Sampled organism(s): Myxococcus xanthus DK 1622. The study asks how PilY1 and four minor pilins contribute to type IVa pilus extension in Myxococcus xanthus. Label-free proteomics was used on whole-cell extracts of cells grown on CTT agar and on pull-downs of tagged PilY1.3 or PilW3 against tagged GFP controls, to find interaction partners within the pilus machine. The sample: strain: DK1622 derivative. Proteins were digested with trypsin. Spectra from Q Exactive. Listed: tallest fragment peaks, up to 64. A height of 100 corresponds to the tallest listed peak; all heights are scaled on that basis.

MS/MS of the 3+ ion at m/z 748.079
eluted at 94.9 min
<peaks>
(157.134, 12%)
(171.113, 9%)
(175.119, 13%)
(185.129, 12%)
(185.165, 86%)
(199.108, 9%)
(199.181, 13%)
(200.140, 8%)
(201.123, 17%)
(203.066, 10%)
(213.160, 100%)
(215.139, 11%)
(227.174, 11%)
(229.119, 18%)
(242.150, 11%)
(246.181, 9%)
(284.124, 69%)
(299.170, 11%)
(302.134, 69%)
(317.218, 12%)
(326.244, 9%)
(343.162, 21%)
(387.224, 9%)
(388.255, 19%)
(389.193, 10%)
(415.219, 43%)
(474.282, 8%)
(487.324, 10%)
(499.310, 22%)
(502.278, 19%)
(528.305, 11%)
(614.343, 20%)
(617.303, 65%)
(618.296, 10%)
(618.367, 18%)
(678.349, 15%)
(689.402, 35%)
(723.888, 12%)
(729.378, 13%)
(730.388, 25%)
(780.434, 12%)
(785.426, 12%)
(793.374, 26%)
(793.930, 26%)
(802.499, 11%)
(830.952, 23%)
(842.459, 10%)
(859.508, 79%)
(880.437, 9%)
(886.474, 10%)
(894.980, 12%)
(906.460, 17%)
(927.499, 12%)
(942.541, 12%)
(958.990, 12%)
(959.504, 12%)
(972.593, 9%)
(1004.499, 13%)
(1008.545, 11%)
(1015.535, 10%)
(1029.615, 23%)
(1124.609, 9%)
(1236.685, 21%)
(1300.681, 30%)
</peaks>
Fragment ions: 678.35: y6+, 793.37: y7+ +D, 906.46: y8+ +L, 1300.68: y12+, 958.99: y18++, 1015.54: y19++ +L, 213.16: b2+ +LV, 326.24: b3+ +L, 942.54: b9+, 729.38: y7-CH4SO+, 842.46: y8-CH4SO+, 1236.69: y12-CH4SO+, 185.17: a2+, 389.19: int. PGPH, 502.28: int. PGPHL, 617.30: int. PGPHLD
Putative peptide: LVLPGPHLDPPSLLDLM[+15.9949]AAEK
Confidence in the match: 90%
Mods: oxidation on M17; Calculated monoisotopic mass: 2241.2079 Da; Intensity explained: 34%; Precursor neutral mass: 2241.215 Da; Residues whose order the peaks leave open: L1-V2, P4-D9, P10-L13, L16-K21